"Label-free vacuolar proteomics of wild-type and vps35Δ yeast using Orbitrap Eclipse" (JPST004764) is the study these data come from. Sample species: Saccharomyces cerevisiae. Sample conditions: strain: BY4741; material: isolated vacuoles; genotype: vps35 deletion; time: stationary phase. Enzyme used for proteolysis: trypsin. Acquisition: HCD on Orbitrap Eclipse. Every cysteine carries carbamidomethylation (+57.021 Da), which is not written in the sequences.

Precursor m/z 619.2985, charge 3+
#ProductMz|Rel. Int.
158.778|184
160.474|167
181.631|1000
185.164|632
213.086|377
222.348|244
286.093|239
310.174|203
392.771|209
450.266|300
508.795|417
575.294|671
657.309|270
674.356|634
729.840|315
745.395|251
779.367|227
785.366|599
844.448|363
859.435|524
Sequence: LVFHCQPDNAVQNWK - 0.90
Molecular formula: C83H122N24O23S
Monoisotopic mass: 1854.8835 Da
Precursor mass error: -5.3 ppm
Intensity explained: 51%
Bond coverage: 6 of 14
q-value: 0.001
Source protein: Phospholipase D1 (SPO14, P36126)
Species: Saccharomyces cerevisiae
Measured neutral mass: 1854.874 Da
Annotated peaks:
y4: 575.294
y5: 674.356
y6: 745.395
y7: 859.435
b5: 657.309
b6: 785.366
a2: 185.164
int(PD): 213.086